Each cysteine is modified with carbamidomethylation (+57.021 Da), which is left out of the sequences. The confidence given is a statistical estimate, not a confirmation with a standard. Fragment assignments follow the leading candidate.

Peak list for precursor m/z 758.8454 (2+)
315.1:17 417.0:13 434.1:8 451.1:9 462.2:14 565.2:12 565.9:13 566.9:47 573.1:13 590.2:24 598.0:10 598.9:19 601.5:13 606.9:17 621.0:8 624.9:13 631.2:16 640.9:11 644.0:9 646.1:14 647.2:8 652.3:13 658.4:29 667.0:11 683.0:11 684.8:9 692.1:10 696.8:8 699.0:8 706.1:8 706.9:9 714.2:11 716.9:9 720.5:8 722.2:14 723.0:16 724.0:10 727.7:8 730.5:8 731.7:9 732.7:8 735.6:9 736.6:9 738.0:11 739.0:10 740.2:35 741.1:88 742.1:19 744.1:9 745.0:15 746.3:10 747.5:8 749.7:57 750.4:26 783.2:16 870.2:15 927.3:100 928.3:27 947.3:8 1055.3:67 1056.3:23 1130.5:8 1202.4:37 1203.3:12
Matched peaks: y3 (451.1), y4 (565.2), y5 (783.2), y6 (870.2), y7 (927.3), y8 (1055.3), y9 (1202.4), y10²⁺ (658.4), b3 (315.1), b4 (462.2), b5 (590.2), b6 (647.2), b5-NH3 (573.1), a4 or y3-NH3 (434.1), prec-H2O²⁺ (749.7), y7 13C (928.3), y8 13C (1056.3), y9 13C (1203.3)
Peptide: SNLFQGSW[Dioxidation]NFER
Reliability: probable
Not ruled out: -
Formula: C67H93N19O22
Calculated mass: 1515.6743 Da
Error: +1.3 ppm
Matched intensity: 43%
Bond coverage: 8 of 11
Organism: Escherichia coli
Measured neutral mass: 1515.676 Da

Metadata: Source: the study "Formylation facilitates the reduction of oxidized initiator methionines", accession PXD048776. The sample analysed here came from Escherichia coli. Conditions of this sample: method: C18 nanoLC, Orbitrap Fusion Lumos, positive mode, DDA CID. Proteolysis: trypsin. For these spectra the fragmentation method was CID. Fragments were measured at unit resolution, so match them within 0.5 m/z.